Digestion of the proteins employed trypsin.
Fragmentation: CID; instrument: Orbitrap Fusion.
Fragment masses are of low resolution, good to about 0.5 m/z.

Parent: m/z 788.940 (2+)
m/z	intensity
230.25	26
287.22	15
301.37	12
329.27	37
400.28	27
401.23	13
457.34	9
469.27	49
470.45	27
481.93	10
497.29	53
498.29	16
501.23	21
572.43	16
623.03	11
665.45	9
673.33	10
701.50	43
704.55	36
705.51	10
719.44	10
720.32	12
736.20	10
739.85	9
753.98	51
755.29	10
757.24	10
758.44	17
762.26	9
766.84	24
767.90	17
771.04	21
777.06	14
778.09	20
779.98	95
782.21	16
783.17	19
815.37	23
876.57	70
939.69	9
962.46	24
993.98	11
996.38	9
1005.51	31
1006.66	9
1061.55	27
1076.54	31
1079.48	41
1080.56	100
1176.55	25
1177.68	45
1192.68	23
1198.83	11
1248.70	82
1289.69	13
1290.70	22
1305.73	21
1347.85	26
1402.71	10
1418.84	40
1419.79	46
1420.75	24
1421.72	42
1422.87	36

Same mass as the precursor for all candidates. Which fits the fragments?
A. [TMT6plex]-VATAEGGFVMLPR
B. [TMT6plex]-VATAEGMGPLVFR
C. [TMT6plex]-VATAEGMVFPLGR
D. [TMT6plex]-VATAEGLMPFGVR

It's A: [TMT6plex]-VATAEGGFVMLPR.

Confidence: 0.99
Interpreted peaks:
- a1, 301.37
- b1, 329.27
- b2, 400.28
- b3, 501.23
- b4, 572.43
- b5, 701.50
- b6, 758.44
- parent-H2O²⁺, 779.98
- b7, 815.37
- y8, 876.57
- b8, 962.46
- y9, 1005.51
- y9 M+1, 1006.66
- b9, 1061.55
- y10, 1076.54
- y11, 1177.68
- b10, 1192.68
- y12, 1248.70
- b11, 1305.73
- b12, 1402.71